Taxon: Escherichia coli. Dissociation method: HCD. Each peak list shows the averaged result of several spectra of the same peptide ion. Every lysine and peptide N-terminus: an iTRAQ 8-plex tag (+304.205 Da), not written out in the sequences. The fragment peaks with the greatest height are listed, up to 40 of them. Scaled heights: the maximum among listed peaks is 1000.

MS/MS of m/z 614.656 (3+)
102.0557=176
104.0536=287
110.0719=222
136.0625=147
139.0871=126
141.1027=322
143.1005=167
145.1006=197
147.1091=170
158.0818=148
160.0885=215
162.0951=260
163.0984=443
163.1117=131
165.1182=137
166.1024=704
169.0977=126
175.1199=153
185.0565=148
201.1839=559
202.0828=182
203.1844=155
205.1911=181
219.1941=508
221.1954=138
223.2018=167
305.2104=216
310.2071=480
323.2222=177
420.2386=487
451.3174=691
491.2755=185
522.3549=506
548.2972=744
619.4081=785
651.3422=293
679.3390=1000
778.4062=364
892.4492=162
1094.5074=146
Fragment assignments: y1 +K 451.3174, y2 +A 522.3549, y3 +P 619.4081, y3++ 310.2071, b1 +D 420.2386, b2 +A 491.2755, b3 +G 548.2972, b4 +M 679.3390, b5 +V 778.4062, b6 +N 892.4492, b8 +SD 1094.5074, a4 651.3422, PA-CO internal 141.1027, PA internal 169.0977, NS internal 202.0828, immonium E 102.0557, immonium M 104.0536, tag ion 305.2104
Possible identities:
1) DAGMVNSDEPAK: secure, 99%
Mods: only the fixed ones; Calculated monoisotopic mass: 1840.9450 Da; Share of listed intensity explained: 58%